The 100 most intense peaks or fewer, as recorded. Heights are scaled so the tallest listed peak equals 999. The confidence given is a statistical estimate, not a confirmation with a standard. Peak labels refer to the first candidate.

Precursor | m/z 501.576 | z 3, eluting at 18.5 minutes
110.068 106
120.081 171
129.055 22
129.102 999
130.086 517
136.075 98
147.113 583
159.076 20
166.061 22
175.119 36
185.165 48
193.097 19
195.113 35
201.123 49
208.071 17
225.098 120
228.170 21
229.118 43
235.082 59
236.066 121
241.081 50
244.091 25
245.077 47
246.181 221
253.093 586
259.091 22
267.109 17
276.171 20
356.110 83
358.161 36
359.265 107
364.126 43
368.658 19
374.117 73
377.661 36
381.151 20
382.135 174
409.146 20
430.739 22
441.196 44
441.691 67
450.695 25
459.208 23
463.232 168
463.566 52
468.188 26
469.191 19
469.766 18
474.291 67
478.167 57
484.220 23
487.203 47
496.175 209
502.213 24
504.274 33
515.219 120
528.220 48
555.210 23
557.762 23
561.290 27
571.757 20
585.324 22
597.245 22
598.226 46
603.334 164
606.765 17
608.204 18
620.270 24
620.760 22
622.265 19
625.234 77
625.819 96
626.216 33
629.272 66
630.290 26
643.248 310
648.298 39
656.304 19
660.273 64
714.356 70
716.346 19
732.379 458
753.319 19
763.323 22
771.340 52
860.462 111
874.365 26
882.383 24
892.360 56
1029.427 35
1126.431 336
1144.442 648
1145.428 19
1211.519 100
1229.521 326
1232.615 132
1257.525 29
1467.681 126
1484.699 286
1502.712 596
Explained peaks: 147.113 -> y1 +K, 246.181 -> y2 +V, 359.265 -> y3 +I, 474.291 -> y4 +D, 603.334 -> y5 +E, 732.379 -> y6 +E, 860.462 -> y7 +K, 430.739 -> y7²⁺, 504.274 -> y8²⁺ +F, 561.290 -> y9²⁺ +N, 625.819 -> y10²⁺ +Q[+0.9840], 463.232 -> y11³⁺ +H, 253.093 -> b2 +DH, 382.135 -> b3 +Q[+0.9840], 496.175 -> b4 +N, 643.248 -> b5 +F, 771.340 -> b6 +K, 450.695 -> b7²⁺ +E, 1029.427 -> b8 +E, 515.219 -> b8²⁺, 1144.442 -> b9 +D, 1257.525 -> b10 +I, 629.272 -> b10²⁺, 129.102 -> y1-H2O, 130.086 -> y1-NH3, 228.170 -> y2-H2O, 585.324 -> y5-H2O, 1232.615 -> y10-H2O, 235.082 -> b2-H2O, 364.126 -> b3-H2O, 478.167 -> b4-H2O, 625.234 -> b5-H2O, 626.216 -> b5-NH3, 377.661 -> b6-NH3²⁺, 441.691 -> b7-H2O²⁺, 1126.431 -> b9-H2O, 620.270 -> b10-H2O²⁺, 620.760 -> b10-NH3²⁺, 225.098 -> a2, 1502.712 -> prec, 201.123 -> int. DI-CO, 229.118 -> int. DI, 241.081 -> int. EE-H2O, 244.091 -> int. Q[+0.9840]N, 245.077 -> int. ED, 259.091 -> int. EE, 267.109 -> int. HQ[+0.9840], 276.171 -> int. FK, 356.110 -> int. EED-H2O, 358.161 -> int. EDI, 374.117 -> int. EED, 381.151 -> int. HQ[+0.9840]N, 487.203 -> int. EEDI, 502.213 -> int. KEED, 528.220 -> int. HQ[+0.9840]NF, 120.081 -> Imm-F, 463.566 -> y11³⁺ M+1
Best candidate: DHQ[+0.9840]NFKEEDIVK
Est. probability: 95%
Competing matches: DHQN[+0.9840]FKEEDIVK (confidence 5%)
Monoisotopic mass: 1501.7049 Da
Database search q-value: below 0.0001
Protein's organism: Sordaria macrospora
Order not fixed by the main ion series: none

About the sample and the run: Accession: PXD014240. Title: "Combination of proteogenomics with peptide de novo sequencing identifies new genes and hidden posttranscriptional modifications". Sample organism: Sordaria macrospora. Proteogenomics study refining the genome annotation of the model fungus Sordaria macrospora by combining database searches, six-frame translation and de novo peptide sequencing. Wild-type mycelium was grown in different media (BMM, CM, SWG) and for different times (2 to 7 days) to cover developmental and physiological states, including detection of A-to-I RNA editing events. The sample: strain: R19027 (wild type); genotype: wild type; genome: PRJNA391581; material: mycelium; time: 7 days; medium: BMM liquid medium; method: trypsin digestion, pH 8. The protease here was trypsin.